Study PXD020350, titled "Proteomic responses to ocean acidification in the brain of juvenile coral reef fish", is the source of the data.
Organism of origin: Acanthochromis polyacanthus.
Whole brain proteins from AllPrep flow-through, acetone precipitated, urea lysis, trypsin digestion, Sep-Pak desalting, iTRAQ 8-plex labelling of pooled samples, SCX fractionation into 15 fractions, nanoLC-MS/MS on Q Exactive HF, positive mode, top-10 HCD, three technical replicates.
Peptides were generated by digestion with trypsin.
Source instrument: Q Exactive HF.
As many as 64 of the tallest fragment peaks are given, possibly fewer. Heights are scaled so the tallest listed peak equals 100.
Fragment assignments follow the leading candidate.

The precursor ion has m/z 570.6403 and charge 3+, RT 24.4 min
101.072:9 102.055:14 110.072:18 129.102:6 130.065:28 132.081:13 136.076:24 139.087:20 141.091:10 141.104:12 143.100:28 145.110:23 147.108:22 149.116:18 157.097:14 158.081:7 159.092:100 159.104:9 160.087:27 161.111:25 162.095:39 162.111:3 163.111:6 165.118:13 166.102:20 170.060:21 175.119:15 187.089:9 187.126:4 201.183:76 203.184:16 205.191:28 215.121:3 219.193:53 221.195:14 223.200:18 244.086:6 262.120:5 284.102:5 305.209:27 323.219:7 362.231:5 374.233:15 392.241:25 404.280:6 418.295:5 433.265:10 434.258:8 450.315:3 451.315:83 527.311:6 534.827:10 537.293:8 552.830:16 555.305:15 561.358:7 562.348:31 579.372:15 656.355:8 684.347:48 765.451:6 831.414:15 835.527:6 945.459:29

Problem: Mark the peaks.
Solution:
451.315 → y1
579.372 → y2
765.451 → y3
392.241 → b1
555.305 → b2
684.347 → b3
831.414 → b4
945.459 → b5
562.348 → y2-NH3
537.293 → b2-H2O
527.311 → a2
656.355 → a3
101.072 → imm Q
102.055 → imm E
136.076 → imm Y
159.092 → imm W
305.209 → cleaved tag

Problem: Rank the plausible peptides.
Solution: (itraq8)-SYEFNWQK(itraq8), probability 0.99

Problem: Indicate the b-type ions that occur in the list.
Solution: b1, b2, b3, b4 and b5.